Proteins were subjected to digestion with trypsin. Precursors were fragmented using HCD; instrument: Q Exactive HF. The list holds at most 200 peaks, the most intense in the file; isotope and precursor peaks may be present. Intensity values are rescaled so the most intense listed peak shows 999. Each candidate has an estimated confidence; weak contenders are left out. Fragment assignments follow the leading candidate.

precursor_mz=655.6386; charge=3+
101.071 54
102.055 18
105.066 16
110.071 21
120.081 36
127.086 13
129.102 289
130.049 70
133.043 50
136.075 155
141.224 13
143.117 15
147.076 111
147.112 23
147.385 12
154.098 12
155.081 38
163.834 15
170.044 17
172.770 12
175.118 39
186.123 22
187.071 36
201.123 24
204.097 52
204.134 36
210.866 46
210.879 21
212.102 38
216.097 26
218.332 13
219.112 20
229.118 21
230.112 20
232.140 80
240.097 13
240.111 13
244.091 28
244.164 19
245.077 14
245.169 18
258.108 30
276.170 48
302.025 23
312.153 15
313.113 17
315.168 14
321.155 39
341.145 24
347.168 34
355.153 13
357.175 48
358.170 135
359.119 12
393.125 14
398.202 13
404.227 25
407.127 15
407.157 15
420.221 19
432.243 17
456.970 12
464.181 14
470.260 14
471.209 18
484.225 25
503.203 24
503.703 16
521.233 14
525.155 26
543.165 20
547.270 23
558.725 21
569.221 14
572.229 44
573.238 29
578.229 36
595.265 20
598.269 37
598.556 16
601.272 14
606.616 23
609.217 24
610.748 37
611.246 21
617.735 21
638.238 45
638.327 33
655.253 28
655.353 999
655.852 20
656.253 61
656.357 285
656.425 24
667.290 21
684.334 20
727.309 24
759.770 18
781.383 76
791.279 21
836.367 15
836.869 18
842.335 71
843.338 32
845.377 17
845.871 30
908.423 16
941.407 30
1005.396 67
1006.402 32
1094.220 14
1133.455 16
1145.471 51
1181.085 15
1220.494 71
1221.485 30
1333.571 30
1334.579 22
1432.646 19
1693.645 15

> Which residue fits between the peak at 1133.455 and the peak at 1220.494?
Gap: 87.039 | Match: serine (S) | Residue mass: 87.032

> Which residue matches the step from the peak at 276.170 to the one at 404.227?
Delta = 128.057; match: glutamine (Q) (residue mass 128.059).

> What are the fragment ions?
m/z 136.08: immonium Y
m/z 232.14: y(2)
m/z 842.34: y(7)
m/z 1220.49: y(10)
m/z 1005.40: y(8)
m/z 101.07: immonium Q
m/z 357.18: internal-QEV
m/z 276.17: b(2)
m/z 175.12: y(1)
m/z 598.27: y(5)
m/z 610.75: y(10)^2
m/z 120.08: immonium F
m/z 347.17: y(3)
m/z 843.34: y(7) 13C
m/z 1006.40: y(8) 13C
m/z 845.87: y(14)^2 13C
m/z 1333.57: y(11)
m/z 404.23: b(3)
m/z 484.23: y(4)
m/z 503.20: y(8)^2
m/z 727.31: y(6)
m/z 606.62: y(15)^3
m/z 1334.58: y(11) 13C
m/z 558.73: y(9)-NH3^2
m/z 110.07: immonium H
m/z 667.29: y(11)^2
m/z 611.25: y(10)^2 13C
m/z 684.33: b(11)^2
m/z 1432.65: y(12)
m/z 836.87: y(14)-NH3^2
m/z 102.06: immonium E
m/z 845.38: y(14)^2
m/z 503.70: y(8)^2 13C
m/z 1133.46: y(9)
m/z 407.16: internal-QYD
m/z 836.37: y(14)-H2O^2
m/z 521.23: y(13)^3
m/z 470.26: internal-QEVL
m/z 355.15: y(6)-H2O^2
m/z 359.12: internal-DEN

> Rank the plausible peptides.
FKQEVLSQYDENHDGR 0.99